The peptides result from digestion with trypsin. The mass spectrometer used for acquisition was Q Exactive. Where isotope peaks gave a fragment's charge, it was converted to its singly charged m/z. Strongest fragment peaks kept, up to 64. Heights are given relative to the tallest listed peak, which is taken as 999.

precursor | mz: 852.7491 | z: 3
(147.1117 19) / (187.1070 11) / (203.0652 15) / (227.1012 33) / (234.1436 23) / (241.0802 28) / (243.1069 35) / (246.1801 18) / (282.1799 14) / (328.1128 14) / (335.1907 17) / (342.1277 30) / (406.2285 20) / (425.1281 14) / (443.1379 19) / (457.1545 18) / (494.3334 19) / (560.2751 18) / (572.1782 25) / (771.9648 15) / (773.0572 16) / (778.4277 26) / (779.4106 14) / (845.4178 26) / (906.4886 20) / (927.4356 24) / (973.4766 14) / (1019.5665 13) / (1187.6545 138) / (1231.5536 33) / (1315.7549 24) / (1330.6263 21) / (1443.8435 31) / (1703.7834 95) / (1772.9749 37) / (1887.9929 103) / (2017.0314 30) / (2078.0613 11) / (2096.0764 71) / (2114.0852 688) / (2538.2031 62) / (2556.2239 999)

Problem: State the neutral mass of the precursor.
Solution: 2555.225 Da, found by subtracting 1.00728 from the m/z and multiplying the difference by 3.

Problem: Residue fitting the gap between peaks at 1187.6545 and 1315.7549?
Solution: The interval measures 128.1004 and matches lysine (K), residue mass 128.0950.

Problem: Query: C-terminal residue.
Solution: Lysine, written K.

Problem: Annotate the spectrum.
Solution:
* 147.11 = y1
* 234.14 = y2
* 335.19 = y3
* 406.23 = y4
* 778.43 = y8
* 906.49 = y9
* 1019.57 = y10
* 1187.65 = y12
* 1315.75 = y13
* 1443.84 = y14
* 771.96 = y15++
* 1772.97 = y17
* 1887.99 = y18
* 2017.03 = y19
* 2114.09 = y20
* 241.08 = b2
* 328.11 = b3
* 443.14 = b4
* 2096.08 = y20-H2O
* 425.13 = b4-H2O
* 2556.22 = precursor
* 187.11 = int SV
* 203.07 = int SD
* 227.10 = int PE
* 282.18 = int PAL
* 342.13 = int DPE
* 457.15 = int DPED
* 572.18 = int PEDDD

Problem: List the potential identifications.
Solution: (-17.03)-QESDPEDDDVKKPALQSSVVATSK (prob. 99%)

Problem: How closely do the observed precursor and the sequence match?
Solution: The error is +0.6 ppm, given a calculated m/z of 852.7486.

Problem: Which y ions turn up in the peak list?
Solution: y1, y2, y3, y4, y8, y9, y10, y12, y13, y14, y15, y17, y18, y19 and y20.

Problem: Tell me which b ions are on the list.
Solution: b2, b3 and b4.

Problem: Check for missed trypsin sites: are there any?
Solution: Count: 1. Location: after K11.